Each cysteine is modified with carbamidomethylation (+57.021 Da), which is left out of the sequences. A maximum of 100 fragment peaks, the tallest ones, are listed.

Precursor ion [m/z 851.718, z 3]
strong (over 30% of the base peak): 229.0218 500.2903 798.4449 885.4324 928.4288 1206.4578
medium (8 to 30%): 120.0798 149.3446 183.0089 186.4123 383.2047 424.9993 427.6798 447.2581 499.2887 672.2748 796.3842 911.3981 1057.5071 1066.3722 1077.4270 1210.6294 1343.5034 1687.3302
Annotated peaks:
1077.4270: y9
1206.4578: y10
1343.5034: y11
672.2748: y11++
1210.6294: b11
796.3842: b14++
383.2047: y3-NH3
120.0798: imm. F
Call: (-17.03)-QRFPAQGSIEIHEDSEEGCPQR
Posterior probability: 60%
Measured neutral mass: 2552.132 Da

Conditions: The analysed material came from Homo sapiens. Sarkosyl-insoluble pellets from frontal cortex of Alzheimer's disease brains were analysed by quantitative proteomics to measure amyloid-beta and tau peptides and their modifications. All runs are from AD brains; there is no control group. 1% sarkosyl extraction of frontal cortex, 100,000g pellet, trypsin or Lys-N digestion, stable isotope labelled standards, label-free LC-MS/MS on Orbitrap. The sample: material: frontal cortex; clinical group: Alzheimer's disease. Digestion was done with trypsin. The measurements used Orbitrap Eclipse as the mass spectrometer and HCD for fragmentation.